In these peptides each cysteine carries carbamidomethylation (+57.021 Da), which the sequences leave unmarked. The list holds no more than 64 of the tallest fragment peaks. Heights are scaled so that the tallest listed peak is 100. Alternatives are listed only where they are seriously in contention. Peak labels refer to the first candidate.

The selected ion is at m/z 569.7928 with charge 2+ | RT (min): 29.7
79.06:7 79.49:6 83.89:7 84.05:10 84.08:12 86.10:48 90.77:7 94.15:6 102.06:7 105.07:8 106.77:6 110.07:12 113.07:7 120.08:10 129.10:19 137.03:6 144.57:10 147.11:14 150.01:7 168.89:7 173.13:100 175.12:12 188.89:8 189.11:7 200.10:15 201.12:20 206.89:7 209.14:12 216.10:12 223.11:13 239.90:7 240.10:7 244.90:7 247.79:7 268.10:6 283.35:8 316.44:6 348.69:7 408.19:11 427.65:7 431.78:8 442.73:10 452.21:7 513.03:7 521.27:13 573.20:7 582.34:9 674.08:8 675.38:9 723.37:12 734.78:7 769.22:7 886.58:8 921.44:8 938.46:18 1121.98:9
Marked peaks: 173.13 -> a2+; 86.10 -> imm. L/I; 201.12 -> b2+; 129.10 -> y1-H2O+; 938.46 -> y8+; 147.11 -> y1+; 521.27 -> y4+; 723.37 -> y6+; 84.08 -> imm. K-NH3; 408.19 -> y3+; 921.44 -> y8-NH3+
Possible identities:
1. SITNTTLCTK, 0.99
PTMs: only the fixed ones | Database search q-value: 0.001 | Protein: Branchpoint-bridging protein (sf1, A0A8C4HNT1) | Order not fixed by the main ion series: S1-I2, T3-N4, C8-T9

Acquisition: Biological source: Dicentrarchus labrax. Experimental condition: material: liver; time: 85 days of feeding. For digestion, trypsin was used. Recorded on Q Exactive.